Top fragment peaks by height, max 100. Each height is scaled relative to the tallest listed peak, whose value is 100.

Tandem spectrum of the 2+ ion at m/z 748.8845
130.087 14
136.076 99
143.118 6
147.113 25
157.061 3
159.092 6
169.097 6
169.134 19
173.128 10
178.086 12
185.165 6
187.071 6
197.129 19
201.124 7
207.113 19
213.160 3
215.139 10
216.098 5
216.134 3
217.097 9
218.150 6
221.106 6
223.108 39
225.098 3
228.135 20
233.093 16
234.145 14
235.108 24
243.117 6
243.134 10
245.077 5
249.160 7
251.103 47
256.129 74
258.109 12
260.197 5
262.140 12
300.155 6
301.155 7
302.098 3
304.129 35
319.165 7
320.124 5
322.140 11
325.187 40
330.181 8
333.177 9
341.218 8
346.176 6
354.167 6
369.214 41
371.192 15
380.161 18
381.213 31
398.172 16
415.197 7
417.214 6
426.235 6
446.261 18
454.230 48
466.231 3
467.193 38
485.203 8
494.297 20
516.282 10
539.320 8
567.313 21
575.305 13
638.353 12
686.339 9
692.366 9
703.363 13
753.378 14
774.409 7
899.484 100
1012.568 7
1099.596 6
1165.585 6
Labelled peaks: y1 (147.113), y2 (262.140), y3 (333.177), y4 (446.261), y5 (575.305), y6 (703.363), y8 (899.484), y9 (1012.568), y10 (1099.596), b2 (251.103), b3 (398.172), b4 (485.203), y1-NH3 (130.087), y6-NH3 (686.339), b2-H2O (233.093), b3-H2O (380.161), b4-H2O (467.193), a2 (223.108), PV-CO internal (169.134), SI-CO internal (173.128), AD internal (187.071), PV internal (197.129), SI internal (201.124), SF-CO internal (207.113), EL-CO internal (215.139), SF-H2O internal (217.097), VQ internal (228.135), SF internal (235.108), EL internal (243.134), QE internal (258.109), LAD internal (300.155), SFS-H2O internal (304.129), SFS internal (322.140), PVQ internal (325.187), QEL internal (371.192), PVQE internal (454.230), PVQEL internal (567.313), PVQELA internal (638.353), Imm-Y (136.076)
Candidates, best first:
1. YSFSIPVQELADK (very strong)
Chemical formula: C69H105N15O22
Calculated mass: 1495.7559 Da
Bonds covered: 10 of 12
Measured neutral mass: 1495.754 Da
Residues the ladder does not order: Y1-S2, P6-V7

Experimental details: The sample is from Equus caballus. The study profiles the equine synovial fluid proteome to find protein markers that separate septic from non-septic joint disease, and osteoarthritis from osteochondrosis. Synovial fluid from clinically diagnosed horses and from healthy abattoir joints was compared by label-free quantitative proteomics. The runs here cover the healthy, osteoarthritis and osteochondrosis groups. Experimental condition: material: synovial fluid; health: osteochondrosis; extract: ProteoMiner low-abundance protein enrichment, on-bead tryptic digest. The digest was prepared with trypsin. Instrument for these spectra: Q Exactive.